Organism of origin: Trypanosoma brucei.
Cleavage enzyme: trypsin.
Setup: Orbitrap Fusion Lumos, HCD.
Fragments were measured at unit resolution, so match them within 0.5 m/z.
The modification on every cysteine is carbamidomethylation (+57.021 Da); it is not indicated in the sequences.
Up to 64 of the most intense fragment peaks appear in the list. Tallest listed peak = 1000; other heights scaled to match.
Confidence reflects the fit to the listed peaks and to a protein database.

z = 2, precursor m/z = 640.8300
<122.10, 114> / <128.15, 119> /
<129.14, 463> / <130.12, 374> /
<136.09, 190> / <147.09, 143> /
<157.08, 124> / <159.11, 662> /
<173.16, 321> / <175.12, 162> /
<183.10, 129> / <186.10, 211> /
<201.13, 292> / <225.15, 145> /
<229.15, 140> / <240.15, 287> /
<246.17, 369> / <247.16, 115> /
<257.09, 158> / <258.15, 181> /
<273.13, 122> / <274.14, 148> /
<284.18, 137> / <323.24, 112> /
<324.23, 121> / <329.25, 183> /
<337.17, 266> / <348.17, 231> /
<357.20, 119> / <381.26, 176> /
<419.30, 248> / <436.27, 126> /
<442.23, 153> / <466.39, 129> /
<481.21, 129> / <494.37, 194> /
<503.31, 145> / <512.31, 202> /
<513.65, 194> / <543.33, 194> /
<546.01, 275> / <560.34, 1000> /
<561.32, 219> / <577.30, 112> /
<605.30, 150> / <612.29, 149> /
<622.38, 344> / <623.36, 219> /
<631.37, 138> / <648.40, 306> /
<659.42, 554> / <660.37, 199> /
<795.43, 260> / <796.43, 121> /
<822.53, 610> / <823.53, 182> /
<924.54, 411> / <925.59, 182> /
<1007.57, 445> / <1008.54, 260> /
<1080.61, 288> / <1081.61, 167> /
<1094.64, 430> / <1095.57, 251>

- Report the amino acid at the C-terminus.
  K, that is, lysine.

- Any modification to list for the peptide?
  No, none to report.

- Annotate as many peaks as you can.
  {"y1-18": 129.14, "y9": 924.54, "a2": 173.16, "y7": 648.40, "b2": 201.13, "y11": 1080.61, "b3-18": 240.15, "y8": 795.43, "y5": 419.30, "y4": 348.17, "y2-18": 186.10, "y10^2": 512.31, "a4": 329.25, "y9 isotope": 925.59, "b3": 258.15, "y11 isotope": 1081.61, "y6^2 or y3-17": 274.14, "y1": 147.09, "y7-17": 631.37, "b2-18": 183.10, "y8 isotope": 796.43, "b4": 357.20}

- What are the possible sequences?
  VTGVEFTQAGSGK
Conf.: high, 99%

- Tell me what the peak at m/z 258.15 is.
  The peak at m/z 258.15 is assigned to b3, which represents the first 3 residues (VTG), charge 1+.

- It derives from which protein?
  fumarate reductase (NADH) (Tb05.28F8.460, Q57W38), residues 561 to 573 (not unique: other genes encoding it, 1).

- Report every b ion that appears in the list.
  b2, b3 and b4.